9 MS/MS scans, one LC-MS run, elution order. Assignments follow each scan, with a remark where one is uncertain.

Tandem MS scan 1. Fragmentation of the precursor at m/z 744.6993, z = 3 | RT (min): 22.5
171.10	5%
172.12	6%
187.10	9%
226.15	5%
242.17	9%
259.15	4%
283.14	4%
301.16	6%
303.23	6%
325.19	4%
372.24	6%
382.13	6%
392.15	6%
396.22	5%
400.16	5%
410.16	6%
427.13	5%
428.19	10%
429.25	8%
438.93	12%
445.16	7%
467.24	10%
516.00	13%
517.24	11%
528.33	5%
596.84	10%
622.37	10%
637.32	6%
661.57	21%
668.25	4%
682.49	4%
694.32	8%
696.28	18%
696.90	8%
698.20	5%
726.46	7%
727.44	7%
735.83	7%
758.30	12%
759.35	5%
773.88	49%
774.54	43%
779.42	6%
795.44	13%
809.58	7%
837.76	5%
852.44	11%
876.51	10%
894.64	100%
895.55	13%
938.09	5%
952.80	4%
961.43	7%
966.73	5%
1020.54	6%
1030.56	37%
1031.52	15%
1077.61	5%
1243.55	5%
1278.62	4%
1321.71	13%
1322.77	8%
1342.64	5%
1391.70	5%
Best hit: GENGSP[Oxidation]GAPGAPGHPGPPGPVGPAGK (0.75)
Peak identities: 187.10: b2; 283.14: b3-H2O; 301.16: b3; 372.24: y4; 427.13: b5-H2O; 428.19: b5-NH3; 429.25: y5; 438.93: y10²⁺; 445.16: b5; 467.24: y11²⁺; 516.00: y12²⁺; 528.33: y6; 596.84: y21³⁺; 661.57: y15²⁺; 668.25: b8-H2O; 682.49: y8; 696.90: y16²⁺; 727.44: b17²⁺; 773.88: y18²⁺; 779.42: y9; 795.44: b19-H2O²⁺; 809.58: y19²⁺; 876.51: y10; 894.64: y21²⁺; 938.09: y22²⁺; 966.73: y23²⁺; 1030.56: y12; 1031.52: y12 13C; 1321.71: y15; 1322.77: y15 13C

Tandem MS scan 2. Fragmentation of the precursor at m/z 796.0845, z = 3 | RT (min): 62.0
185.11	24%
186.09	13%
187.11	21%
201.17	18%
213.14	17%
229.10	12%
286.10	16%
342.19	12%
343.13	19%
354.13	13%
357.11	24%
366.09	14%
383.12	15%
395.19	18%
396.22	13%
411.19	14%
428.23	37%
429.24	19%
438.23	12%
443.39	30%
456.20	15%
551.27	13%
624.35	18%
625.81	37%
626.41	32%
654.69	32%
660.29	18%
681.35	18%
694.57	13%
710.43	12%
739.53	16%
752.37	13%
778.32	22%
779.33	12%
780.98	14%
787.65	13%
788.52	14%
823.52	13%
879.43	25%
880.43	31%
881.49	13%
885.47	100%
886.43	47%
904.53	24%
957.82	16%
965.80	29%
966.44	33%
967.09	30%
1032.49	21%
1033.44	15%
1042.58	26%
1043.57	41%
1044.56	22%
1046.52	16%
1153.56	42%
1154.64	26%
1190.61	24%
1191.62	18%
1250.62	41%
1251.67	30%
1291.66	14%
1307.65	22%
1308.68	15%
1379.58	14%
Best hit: GEVGLP[Oxidation]GLSGPVGPPGNPGANGLTGAK (0.75)
Peak identities: 187.11: b2; 286.10: b3; 343.13: b4; 428.23: a5; 438.23: b5-H2O; 443.39: y10²⁺; 456.20: b5; 551.27: b6-H2O; 625.81: y14²⁺; 654.69: y15²⁺; 660.29: y7; 694.57: b16²⁺; 739.53: b8; 752.37: y17²⁺; 780.98: y18²⁺; 788.52: y9; 885.47: y10; 886.43: y10 13C; 966.44: y22²⁺; 1153.56: y13; 1154.64: y13 13C; 1250.62: y14; 1251.67: y14 13C; 1307.65: y15; 1308.68: y15 13C

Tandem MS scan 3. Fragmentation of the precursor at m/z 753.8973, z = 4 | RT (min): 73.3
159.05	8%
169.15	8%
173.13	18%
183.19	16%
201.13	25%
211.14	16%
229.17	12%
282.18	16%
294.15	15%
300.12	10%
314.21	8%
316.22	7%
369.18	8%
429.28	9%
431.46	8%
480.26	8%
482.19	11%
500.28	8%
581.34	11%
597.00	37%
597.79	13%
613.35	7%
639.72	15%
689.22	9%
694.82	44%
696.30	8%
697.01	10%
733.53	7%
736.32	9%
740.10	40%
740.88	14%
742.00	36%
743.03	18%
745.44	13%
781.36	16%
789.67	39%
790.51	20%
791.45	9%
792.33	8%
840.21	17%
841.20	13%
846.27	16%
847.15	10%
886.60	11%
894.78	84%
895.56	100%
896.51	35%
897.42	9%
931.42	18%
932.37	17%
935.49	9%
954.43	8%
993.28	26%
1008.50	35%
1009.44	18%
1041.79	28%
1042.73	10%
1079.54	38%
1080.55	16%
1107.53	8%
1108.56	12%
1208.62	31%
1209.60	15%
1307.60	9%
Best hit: SLLSSAENEPPVPLVSNWRPPQPINNR with an M+1 precursor (0.30) / SLLSSAENEPPVPLVSN[Deamidated]WRPPQPINNR (0.30) / SLLSSAENEPPVPLVSNWRPPQ[Deamidated]PINNR (0.15) / SLLSSAENEPPVPLVSNWRPPQPINN[Deamidated]R (0.05)
Peak identities, taking the likeliest candidate: 159.05: immonium W; 173.13: a2; 183.19: b2-H2O; 201.13: b2; 314.21: b3; 597.00: y15³⁺; 613.35: y5; 694.82: y18³⁺; 696.30: y11²⁺; 740.10: y12²⁺; 789.67: y13²⁺; 846.27: y14²⁺; 894.78: y15²⁺; 931.42: b9; 935.49: y8; 1107.53: b11-H2O; 1108.56: b11-NH3

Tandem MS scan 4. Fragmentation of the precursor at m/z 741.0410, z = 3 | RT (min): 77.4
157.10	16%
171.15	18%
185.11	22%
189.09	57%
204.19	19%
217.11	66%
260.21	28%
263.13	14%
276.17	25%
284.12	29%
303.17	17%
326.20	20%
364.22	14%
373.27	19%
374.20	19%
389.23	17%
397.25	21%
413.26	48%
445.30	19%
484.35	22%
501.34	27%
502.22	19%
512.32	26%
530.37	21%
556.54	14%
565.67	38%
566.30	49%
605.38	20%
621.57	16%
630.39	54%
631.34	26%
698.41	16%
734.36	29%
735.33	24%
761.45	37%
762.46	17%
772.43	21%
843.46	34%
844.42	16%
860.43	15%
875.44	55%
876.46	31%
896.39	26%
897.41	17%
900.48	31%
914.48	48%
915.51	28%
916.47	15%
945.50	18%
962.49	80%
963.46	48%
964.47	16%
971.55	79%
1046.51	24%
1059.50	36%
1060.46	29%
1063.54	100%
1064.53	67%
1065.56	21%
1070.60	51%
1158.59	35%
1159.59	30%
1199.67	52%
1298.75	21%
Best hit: SEFKLELDD[Dehydrated]VTSNMEQIIK (0.45) / SEFKLELD[Dehydrated]DVTSNMEQIIK (0.40)
Positional isomers that this scan does not fully resolve.
Peak identities, taking the likeliest candidate: 189.09: a2; 217.11: b2; 260.21: y2; 303.17: b5²⁺; 364.22: b3; 373.27: y3; 484.35: y4-NH3; 501.34: y4; 530.37: b9²⁺; 605.38: b5; 734.36: b6; 761.45: y6; 762.46: y6 13C; 875.44: y7; 876.46: y7 13C; 945.50: b8-NH3 or y8-NH3; 962.49: y8 or b8; 1046.51: y9-NH3; 1059.50: b9; 1060.46: b9 13C; 1063.54: y9; 1064.53: y9 13C; 1158.59: b10; 1159.59: b10 13C

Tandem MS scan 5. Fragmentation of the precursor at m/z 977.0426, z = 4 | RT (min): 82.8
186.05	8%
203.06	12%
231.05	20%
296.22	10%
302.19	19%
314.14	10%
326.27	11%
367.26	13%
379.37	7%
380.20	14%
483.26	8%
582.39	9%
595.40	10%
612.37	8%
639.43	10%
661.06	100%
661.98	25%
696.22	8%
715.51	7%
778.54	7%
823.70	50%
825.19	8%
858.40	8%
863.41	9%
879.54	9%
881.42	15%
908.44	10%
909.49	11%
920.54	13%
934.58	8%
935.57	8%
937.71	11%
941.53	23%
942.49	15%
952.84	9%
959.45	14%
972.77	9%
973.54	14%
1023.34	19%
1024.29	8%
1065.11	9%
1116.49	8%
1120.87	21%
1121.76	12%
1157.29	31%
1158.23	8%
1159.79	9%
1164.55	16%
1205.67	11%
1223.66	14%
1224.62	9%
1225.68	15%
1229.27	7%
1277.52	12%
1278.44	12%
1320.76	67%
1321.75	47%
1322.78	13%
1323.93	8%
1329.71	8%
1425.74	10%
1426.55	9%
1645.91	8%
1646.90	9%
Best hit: not identified

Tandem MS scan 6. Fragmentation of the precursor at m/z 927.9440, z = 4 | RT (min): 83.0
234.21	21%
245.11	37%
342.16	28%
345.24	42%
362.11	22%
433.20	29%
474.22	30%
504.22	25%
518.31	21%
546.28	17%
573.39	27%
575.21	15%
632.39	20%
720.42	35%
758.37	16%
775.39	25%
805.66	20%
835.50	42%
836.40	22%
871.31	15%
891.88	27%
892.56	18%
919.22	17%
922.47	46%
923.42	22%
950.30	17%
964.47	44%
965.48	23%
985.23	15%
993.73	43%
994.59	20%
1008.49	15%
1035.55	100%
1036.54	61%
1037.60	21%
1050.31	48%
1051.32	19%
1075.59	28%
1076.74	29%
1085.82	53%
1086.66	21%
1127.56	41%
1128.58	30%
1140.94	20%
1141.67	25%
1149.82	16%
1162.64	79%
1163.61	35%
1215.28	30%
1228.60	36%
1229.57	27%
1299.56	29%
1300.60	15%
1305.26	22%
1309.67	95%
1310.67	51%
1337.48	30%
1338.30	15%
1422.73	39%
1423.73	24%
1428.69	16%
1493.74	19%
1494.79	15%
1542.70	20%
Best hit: KIEFEQFLPM[Oxidation]MQAISNNKDQ[Deamidated]ATYEDFVEGLR (0.30) / KIEFEQFLPM[Oxidation]MQAISN[Deamidated]NKDQATYEDFVEGLR (0.30) / KIEFEQFLPM[Oxidation]MQAISNN[Deamidated]KDQATYEDFVEGLR (0.15) / KIEFEQFLPMM[Oxidation]Q[Deamidated]AISNNKDQATYEDFVEGLR (0.10)
Positional isomers that this scan does not fully resolve.
Peak identities, taking the likeliest candidate: 345.24: y3; 474.22: y4; 518.31: b4; 573.39: y5; 720.42: y6; 758.37: b6-NH3; 775.39: b6; 805.66: b13²⁺; 835.50: y7; 836.40: y7 13C; 922.47: b7; 923.42: b7 13C; 950.30: y16²⁺; 964.47: y8; 965.48: y8 13C; 993.73: y17²⁺; 1035.55: b8; 1036.54: b8 13C; 1050.31: y18²⁺; 1085.82: y19²⁺; 1127.56: y9; 1128.58: y9 13C; 1228.60: y10; 1229.57: y10 13C; 1299.56: y11; 1300.60: y11 13C; 1337.48: y23²⁺; 1428.69: y12

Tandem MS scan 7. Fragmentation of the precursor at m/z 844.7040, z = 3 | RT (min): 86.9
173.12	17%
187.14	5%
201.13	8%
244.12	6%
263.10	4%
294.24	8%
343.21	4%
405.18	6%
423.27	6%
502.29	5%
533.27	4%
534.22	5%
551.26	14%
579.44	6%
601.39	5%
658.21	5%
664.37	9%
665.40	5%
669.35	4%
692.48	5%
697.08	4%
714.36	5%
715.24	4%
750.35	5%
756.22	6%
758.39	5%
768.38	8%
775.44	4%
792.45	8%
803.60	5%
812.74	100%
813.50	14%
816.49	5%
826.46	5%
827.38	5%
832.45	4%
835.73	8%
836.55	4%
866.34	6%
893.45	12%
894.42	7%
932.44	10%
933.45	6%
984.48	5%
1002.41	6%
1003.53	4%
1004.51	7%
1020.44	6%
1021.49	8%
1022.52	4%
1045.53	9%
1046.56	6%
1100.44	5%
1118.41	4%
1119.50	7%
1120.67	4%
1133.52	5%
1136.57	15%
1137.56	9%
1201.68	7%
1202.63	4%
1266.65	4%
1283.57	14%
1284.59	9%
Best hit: TVEGGS[Phospho]SSVFSMFDQTQIQEFK (0.35) / TVEGGSS[Phospho]SVFSMFDQTQIQEFK (0.35) / TVEGGSSS[Phospho]VFSMFDQTQIQEFK (0.25)
Positional isomers that this scan does not fully resolve.
Protein match: Myosin regulatory light chain 11 (MYL11, Q96A32)
Peak identities, taking the likeliest candidate: 173.12: a2; 201.13: b2; 294.24: y2; 405.18: y3-H2O; 423.27: y3; 533.27: y4-H2O; 534.22: y4-NH3; 551.26: y4; 664.37: y5; 775.44: y6-NH3; 792.45: y6; 866.34: b9-H2O; 893.45: y7; 894.42: y7 13C; 1004.51: y8-NH3; 1020.44: b11-H3PO4; 1021.49: y8; 1022.52: y8 13C; 1100.44: b11-H2O; 1118.41: b11; 1119.50: y9-NH3; 1120.67: y9-NH3 13C; 1136.57: y9; 1137.56: y9 13C; 1283.57: y10; 1284.59: y10 13C

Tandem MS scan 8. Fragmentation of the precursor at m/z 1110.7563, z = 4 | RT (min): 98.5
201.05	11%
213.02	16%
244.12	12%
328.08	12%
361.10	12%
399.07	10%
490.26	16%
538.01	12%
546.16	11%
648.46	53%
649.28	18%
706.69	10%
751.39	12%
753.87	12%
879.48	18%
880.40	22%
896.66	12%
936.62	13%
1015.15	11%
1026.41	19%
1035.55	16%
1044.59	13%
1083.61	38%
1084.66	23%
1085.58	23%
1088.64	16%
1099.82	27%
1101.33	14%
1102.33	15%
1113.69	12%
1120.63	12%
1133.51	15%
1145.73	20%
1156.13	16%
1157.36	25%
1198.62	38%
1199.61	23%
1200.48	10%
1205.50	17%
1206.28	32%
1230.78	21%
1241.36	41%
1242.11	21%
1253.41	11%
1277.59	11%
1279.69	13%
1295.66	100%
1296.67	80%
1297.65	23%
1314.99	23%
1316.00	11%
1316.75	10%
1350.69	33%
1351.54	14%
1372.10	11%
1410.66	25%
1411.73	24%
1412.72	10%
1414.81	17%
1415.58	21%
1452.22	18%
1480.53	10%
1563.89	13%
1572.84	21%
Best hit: LKPESMYETWEDDMDGIHIVAFAEEADPDGFEFLETLK plus a sodium ion in place of a proton (+21.982 Da), site not determined (0.90)
Protein match: Calsequestrin-1 (CASQ1, P31415)
Peak identities: 361.10: y3; 490.26: y4 or b4; 648.46: y11²⁺; 879.48: y7; 1015.15: y18²⁺; 1026.41: y8; 1083.61: y9; 1084.66: y9 13C; 1157.36: b19²⁺; 1198.62: y10; 1199.61: y10 13C; 1206.28: b20²⁺; 1295.66: y11; 1296.67: y11 13C; 1410.66: y12; 1411.73: y12 13C; 1415.58: b24²⁺; 1480.53: b25²⁺

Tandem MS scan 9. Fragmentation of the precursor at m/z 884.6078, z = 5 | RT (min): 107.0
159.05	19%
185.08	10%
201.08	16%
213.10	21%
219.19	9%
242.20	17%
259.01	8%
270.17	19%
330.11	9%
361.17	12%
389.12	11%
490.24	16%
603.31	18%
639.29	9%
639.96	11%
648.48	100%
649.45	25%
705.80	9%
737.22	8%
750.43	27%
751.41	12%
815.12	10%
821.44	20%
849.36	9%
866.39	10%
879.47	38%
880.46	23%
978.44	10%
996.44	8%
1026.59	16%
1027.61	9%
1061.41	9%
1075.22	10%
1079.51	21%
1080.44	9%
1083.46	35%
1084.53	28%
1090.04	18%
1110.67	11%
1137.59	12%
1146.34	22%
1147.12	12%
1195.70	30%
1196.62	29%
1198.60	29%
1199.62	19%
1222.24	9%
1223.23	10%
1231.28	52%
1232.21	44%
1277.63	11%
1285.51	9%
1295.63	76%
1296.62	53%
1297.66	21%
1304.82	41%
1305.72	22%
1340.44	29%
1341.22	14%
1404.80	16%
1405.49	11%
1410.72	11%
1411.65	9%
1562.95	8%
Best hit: LKPESMYETWEDDMDGIHIVAFAEEADPDGFEFLETLK with an M+1 precursor (0.99)
PTMs: none | Calculated mass: 4416.9970 Da | Protein match: Calsequestrin-1 (CASQ1, P31415) | Residues the ladder does not order: L1-K2, P3-Y7, W10-I19, E25-A26, T36-K38
Peak identities: 159.05: immonium W; 242.20: b2; 361.17: y3; 490.24: y4; 603.31: y5; 648.48: y11²⁺; 705.80: y12²⁺; 750.43: y6; 751.41: y6 13C; 849.36: b7; 879.47: y7; 880.46: y7 13C; 978.44: b8; 1026.59: y8; 1027.61: y8 13C; 1061.41: b9-H2O; 1079.51: b9; 1080.44: b9 13C; 1083.46: y9; 1084.53: y9 13C; 1146.34: b19²⁺; 1195.70: b20²⁺; 1198.60: y10; 1199.62: y10 13C; 1222.24: b21-H2O²⁺; 1231.28: b21²⁺; 1277.63: y11-H2O; 1295.63: y11; 1296.62: y11 13C; 1304.82: b22²⁺; 1340.44: b23²⁺; 1404.80: b24²⁺; 1410.72: y12; 1411.65: y12 13C

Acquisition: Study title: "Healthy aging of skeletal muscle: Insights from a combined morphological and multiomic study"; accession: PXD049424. Species of origin: Homo sapiens. Label-free proteomic profiling of healthy human skeletal muscle biopsies from two groups, to describe molecular differences in muscle under physiological conditions. The proteomes of the two groups were compared as part of a combined morphological, transcriptomic and proteomic study. Experimental condition: material: skeletal muscle biopsy; clinical group: healthy (no neuromuscular disorder); extract: whole tissue protein lysate, tryptic digest. enzyme=trypsin. The spectra come from Orbitrap Fusion Lumos, and fragmentation was by HCD. Expect fragment mass errors of up to 0.5 m/z.